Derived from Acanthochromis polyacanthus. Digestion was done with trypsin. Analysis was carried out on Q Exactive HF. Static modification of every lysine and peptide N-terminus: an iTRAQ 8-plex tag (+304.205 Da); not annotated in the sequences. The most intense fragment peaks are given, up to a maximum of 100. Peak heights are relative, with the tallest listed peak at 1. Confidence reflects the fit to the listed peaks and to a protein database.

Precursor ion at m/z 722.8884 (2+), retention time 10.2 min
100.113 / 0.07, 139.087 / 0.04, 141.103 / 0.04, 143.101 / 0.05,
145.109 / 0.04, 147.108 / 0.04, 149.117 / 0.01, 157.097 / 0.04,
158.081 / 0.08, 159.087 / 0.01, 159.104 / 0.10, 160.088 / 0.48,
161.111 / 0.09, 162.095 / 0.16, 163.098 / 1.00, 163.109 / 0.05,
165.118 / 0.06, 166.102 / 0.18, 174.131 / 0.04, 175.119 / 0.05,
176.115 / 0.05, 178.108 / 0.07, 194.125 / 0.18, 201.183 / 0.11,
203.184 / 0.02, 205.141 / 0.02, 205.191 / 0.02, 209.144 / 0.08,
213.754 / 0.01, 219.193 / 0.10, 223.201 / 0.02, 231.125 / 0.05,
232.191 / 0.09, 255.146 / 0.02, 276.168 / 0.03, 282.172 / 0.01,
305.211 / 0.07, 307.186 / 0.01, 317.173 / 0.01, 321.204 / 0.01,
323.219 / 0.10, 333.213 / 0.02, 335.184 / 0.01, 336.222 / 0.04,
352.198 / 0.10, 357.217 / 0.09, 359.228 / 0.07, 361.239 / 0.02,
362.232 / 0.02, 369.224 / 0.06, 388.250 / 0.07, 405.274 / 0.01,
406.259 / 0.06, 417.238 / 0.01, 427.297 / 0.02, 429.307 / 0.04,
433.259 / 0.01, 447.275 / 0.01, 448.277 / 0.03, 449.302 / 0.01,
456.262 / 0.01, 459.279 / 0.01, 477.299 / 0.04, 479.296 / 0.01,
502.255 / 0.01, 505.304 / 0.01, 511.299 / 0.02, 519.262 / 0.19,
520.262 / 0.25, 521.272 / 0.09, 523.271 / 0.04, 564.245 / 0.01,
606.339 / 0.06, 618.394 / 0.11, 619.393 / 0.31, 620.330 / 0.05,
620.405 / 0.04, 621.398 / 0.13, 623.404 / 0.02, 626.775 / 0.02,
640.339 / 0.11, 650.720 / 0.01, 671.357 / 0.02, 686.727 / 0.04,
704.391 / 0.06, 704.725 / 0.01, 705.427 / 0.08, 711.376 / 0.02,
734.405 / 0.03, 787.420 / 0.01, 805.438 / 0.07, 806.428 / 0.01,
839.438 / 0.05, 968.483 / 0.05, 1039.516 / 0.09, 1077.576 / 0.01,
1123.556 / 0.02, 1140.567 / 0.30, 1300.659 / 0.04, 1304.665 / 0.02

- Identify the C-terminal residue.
  Arginine, written R.

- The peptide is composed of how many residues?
  11 residues in total.

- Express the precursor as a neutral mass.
  Neutral mass: 1443.762 Da; formula: (m/z − 1.00728) × 2.

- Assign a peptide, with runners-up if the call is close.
  TAEQAPSSPPR
Certainty: almost certain, 99%

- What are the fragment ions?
  175.119 = y(1), 255.146 = y(2)-NH3, 305.211 = cleaved tag, 352.198 = y(3)-NH3, 369.224 = y(3), 406.259 = b(1), 449.302 = a(2), 456.262 = y(4), 459.279 = b(2)-H2O, 477.299 = b(2), 520.262 = y(10)^2+, 606.339 = b(3), 640.339 = y(6), 711.376 = y(7), 734.405 = b(4), 787.420 = b(5)-H2O, 805.438 = b(5), 839.438 = y(8), 968.483 = y(9), 1039.516 = y(10)